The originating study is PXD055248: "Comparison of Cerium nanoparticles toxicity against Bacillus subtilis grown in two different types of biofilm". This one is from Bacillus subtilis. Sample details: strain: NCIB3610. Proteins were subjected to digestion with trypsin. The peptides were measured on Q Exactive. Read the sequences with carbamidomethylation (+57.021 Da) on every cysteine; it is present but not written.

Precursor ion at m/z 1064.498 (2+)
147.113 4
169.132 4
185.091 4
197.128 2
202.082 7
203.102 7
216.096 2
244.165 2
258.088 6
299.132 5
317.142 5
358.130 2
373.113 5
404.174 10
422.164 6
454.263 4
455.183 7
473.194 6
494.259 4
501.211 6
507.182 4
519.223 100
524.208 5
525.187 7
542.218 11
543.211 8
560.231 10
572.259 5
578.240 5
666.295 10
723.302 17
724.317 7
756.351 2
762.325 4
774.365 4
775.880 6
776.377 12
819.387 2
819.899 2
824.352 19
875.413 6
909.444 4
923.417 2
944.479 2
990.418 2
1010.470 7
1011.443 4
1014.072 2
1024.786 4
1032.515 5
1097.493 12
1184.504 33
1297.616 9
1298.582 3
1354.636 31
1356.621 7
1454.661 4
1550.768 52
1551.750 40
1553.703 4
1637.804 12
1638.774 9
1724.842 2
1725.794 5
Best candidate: TTNSSSPVGLSSSVTGFPCDK
P(correct): 99%
Intensity explained: 69% | Backbone bonds with an ion: 17 of 20 | Species: Bacillus subtilis | Order not shown by the fragments: P7-V8, C19-D20
Fragment matches:
* 147.113 = y1
* 169.132 = internal PV-CO
* 185.091 = b2-H2O
* 197.128 = internal PV
* 202.082 = internal NS
* 203.102 = b2
* 216.096 = internal TN
* 258.088 = internal PC
* 299.132 = b3-H2O
* 317.142 = b3
* 404.174 = b4
* 422.164 = y3
* 454.263 = internal PVGLS
* 473.194 = b5-H2O
* 501.211 = y4-H2O
* 519.223 = y4
* 560.231 = b6-H2O
* 578.240 = b6
* 666.295 = y5
* 723.302 = y6
* 756.351 = b8-H2O
* 774.365 = b8
* 775.880 = y15++
* 819.387 = y16++
* 824.352 = y7
* 923.417 = y8
* 944.479 = b10
* 1010.470 = y9
* 1097.493 = y10
* 1184.504 = y11
* 1297.616 = y12
* 1354.636 = y13
* 1550.768 = y15
* 1637.804 = y16
* 1724.842 = y17